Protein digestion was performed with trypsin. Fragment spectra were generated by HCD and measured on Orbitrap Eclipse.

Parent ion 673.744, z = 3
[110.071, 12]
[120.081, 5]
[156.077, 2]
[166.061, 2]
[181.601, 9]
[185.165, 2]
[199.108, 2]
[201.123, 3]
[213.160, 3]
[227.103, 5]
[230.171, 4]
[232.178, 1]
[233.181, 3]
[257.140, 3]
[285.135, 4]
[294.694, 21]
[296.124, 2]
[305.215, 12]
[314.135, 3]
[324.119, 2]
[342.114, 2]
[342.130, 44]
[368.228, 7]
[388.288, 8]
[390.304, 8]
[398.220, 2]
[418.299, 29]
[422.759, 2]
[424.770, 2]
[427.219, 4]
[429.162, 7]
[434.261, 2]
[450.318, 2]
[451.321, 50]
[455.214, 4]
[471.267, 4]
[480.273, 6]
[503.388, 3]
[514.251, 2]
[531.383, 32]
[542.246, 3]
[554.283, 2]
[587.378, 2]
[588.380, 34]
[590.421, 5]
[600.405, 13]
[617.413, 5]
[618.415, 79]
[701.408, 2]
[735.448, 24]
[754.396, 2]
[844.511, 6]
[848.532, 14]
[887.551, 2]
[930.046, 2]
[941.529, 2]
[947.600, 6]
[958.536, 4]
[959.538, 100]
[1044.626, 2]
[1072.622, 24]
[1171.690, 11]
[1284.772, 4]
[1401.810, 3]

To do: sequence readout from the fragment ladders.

In neutral form, the 3+ precursor at m/z 673.744 has a mass of 2018.210 Da.

The y series is read from the C-terminus and starts from water plus a proton (19.018):
y1 451.321: +432.303 = K(+304.21)
y2 588.380: +137.059 = H
y3 735.448: +147.068 = F
y4 848.532: +113.084 = L/I
y5 947.600: +99.068 = V
y 1401.810: +454.210 = a gap, left open
Last y -> MH+ (whole peptide): 617.41 = a gap, left open

The b ions, taken from the N-terminus, build up from a proton (1.007):
b1 418.299: +417.292 = L/I with the terminal +304.21
b2 531.383: +113.084 = L/I
b3 618.415: +87.032 = S
b5 844.511: +226.096 = tentatively E + P, order unknown
b6 959.538: +115.027 = D
b7 1072.622: +113.084 = L/I
b8 1171.690: +99.068 = V
b9 1284.772: +113.082 = L/I
Final b -> MH+ less water: 716.43 = a gap, left open

These singly charged ions give only part of the sequence: [+304.2071]-LLS[226.096 Da]DLVLFHK[+304.2071]. Any L could be I.

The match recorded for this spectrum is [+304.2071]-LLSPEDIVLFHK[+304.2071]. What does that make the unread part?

The gap of 226.096 is PE, calculated 226.095.
The peptide's calculated mass is 2018.206 Da.

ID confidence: 0.99
Fragment ions:
| m/z | ion |
|---|---|
| 110.07 | H immonium |
| 120.08 | F immonium |
| 185.17 | internal IV-CO |
| 199.11 | internal PE-CO |
| 201.12 | internal LS |
| 213.16 | internal IV |
| 227.10 | internal PE |
| 257.14 | internal FH-CO |
| 285.14 | internal FH |
| 294.69 | y2^2 |
| 296.12 | internal SPE-H2O |
| 305.22 | whole tag |
| 314.14 | internal SPE |
| 324.12 | internal PED-H2O |
| 342.13 | internal PED |
| 368.23 | y3^2 |
| 390.30 | a1 |
| 398.22 | internal LFH |
| 418.30 | b1 |
| 424.77 | y4^2 |
| 427.22 | internal LSPE |
| 429.16 | internal SPED |
| 451.32 | y1 |
| 455.21 | internal PEDI |
| 503.39 | a2 |
| 531.38 | b2 |
| 554.28 | internal PEDIV |
| 588.38 | y2 |
| 590.42 | a3 |
| 600.41 | b3-H2O |
| 618.42 | b3 |
| 701.41 | y9^2 |
| 735.45 | y3 |
| 844.51 | b5 |
| 848.53 | y4 |
| 941.53 | b6-H2O |
| 947.60 | y5 |
| 959.54 | b6 |
| 1044.63 | a7 |
| 1072.62 | b7 |
| 1171.69 | b8 |
| 1284.77 | b9 |
| 1401.81 | y9 |